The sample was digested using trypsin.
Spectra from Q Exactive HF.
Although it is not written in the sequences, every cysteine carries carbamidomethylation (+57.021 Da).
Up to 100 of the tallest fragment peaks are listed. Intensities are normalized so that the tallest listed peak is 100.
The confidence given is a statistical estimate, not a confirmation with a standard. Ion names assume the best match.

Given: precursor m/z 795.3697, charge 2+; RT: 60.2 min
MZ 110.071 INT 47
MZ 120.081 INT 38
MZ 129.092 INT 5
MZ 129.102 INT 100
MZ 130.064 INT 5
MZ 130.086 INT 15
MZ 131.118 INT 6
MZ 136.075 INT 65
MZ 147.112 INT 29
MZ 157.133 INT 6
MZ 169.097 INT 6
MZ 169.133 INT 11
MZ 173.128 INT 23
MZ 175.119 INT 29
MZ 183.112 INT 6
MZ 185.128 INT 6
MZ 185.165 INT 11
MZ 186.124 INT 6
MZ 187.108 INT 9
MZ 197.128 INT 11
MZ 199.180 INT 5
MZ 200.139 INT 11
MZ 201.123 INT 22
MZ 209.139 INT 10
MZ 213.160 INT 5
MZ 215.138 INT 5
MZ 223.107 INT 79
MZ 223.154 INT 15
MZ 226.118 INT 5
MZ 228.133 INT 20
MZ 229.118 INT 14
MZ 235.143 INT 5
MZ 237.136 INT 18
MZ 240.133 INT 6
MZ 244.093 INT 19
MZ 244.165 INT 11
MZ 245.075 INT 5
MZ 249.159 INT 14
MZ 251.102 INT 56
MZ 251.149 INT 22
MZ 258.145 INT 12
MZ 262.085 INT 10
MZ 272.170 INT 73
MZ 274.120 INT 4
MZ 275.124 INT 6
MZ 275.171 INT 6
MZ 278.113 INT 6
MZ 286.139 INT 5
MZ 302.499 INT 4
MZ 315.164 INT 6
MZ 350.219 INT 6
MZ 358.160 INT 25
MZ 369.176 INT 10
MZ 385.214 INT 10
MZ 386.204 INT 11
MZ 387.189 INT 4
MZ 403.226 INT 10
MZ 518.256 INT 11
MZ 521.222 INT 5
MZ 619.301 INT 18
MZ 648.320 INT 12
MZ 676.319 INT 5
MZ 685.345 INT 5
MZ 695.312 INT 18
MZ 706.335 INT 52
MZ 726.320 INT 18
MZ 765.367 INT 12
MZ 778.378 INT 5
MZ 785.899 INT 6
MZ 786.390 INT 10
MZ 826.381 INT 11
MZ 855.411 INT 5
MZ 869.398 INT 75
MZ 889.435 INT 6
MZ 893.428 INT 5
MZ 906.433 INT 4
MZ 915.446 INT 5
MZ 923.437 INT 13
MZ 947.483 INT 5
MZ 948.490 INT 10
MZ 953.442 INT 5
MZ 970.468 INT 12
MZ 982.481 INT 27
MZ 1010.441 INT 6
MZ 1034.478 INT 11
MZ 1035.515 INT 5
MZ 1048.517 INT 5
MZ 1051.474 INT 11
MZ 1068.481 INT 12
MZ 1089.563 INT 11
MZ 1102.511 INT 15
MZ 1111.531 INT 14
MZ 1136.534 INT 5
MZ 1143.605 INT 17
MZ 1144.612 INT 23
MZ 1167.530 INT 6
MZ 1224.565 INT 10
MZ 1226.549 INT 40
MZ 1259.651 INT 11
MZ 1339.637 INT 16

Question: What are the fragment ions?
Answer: 147.11 (y1+ +K); 275.17 (y2+ +Q); 403.23 (y3+ +Q); 518.26 (y4+ +D); 619.30 (y5+ +T); 706.34 (y6+ +S); 869.40 (y7+ +Y); 982.48 (y8+ +L); 1111.53 (y9+ +E); 1226.55 (y10+ +D); 1339.64 (y11+ +I); 251.10 (b2+ +SY); 129.10 (y1-H2O+); 130.09 (y1-NH3+); 258.15 (y2-NH3+); 386.20 (y3-NH3+); 223.11 (a2+); 358.16 (int IDE); 521.22 (int YIDE); 136.08 (imm(Y))

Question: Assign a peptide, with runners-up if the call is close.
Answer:
- SYIDELYSTDQQK, probability 0.99

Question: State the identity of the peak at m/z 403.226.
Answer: What appears at m/z 403.226 is y3+, namely the last 3 residues (QQK), charge 1+.

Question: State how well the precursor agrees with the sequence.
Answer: We calculate m/z 795.3701, so the error is -0.5 ppm.

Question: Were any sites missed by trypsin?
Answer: No.